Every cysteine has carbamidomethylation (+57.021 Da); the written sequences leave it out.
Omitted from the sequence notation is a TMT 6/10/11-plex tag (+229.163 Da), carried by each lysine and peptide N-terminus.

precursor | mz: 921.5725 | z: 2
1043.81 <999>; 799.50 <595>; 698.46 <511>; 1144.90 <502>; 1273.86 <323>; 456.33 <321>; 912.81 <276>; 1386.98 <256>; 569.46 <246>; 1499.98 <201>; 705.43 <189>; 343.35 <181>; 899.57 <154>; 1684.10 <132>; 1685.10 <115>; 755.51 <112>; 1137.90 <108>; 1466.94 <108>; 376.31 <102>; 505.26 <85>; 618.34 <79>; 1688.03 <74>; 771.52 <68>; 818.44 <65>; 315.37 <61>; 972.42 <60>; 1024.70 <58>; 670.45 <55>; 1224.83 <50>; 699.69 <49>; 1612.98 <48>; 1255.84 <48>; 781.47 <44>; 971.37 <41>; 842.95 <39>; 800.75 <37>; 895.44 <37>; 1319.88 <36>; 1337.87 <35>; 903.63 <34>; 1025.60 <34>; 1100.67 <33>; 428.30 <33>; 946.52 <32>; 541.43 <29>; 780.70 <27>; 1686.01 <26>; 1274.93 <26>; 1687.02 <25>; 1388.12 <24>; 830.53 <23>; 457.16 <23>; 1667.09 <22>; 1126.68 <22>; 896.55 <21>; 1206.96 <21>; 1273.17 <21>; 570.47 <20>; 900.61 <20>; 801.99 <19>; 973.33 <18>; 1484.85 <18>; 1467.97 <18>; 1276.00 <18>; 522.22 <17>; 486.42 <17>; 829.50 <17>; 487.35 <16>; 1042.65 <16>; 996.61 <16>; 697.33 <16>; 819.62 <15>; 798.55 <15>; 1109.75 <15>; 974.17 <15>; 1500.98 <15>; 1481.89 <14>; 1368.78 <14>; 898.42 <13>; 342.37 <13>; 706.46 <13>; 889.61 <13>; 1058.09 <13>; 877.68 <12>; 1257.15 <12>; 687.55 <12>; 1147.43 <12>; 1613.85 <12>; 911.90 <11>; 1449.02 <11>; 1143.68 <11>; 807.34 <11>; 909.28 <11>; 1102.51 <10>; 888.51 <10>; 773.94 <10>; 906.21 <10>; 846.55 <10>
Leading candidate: LLLETPQLSLEK (99%)
Mods: only the fixed ones | Matched intensity: 78% | Backbone bonds with an ion: 11 of 11 | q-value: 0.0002 | From protein: Calnexin (PAPYR_413, A0ABQ8UVM9) | Residues: 556-567 | Taxon: Paratrimastix pyriformis | Observed mass: 1841.130 Da | Order not fixed by the main ion series: none
What each peak is:
- a1, 315.37
- b1, 343.35
- y1, 376.31
- a2, 428.30
- b2, 456.33
- b2 M+1, 457.16
- y2, 505.26
- a3, 541.43
- b3, 569.46
- b3 M+1, 570.47
- y3, 618.34
- a4, 670.45
- b4, 698.46
- y4, 705.43
- y4 M+1, 706.46
- a5, 771.52
- b5-H2O, 781.47
- b5, 799.50
- y5, 818.44
- y5 M+1, 819.62
- precursor-H2O++, 912.81
- y6, 946.52
- b7, 1024.70
- y7, 1043.81
- y8-H2O, 1126.68
- b8, 1137.90
- y8, 1144.90
- b9-H2O, 1206.96
- b9, 1224.83
- y9-H2O, 1255.84
- y9, 1273.86
- y9 M+1, 1274.93
- b10-H2O, 1319.88
- b10, 1337.87
- y10, 1386.98
- y10 M+1, 1388.12
- b11, 1466.94
- b11 M+1, 1467.97
- y11, 1499.98
- y11 M+1, 1500.98

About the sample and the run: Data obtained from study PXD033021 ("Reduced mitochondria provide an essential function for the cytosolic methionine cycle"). Biological source: Paratrimastix pyriformis. Experimental condition: material: cells; tmt channels: differential centrifugation subcellular fractions (LOPIT). Cleaved with trypsin. The measurements used Orbitrap Fusion as the mass spectrometer and CID for fragmentation. Fragment m/z values are accurate only to about 0.5.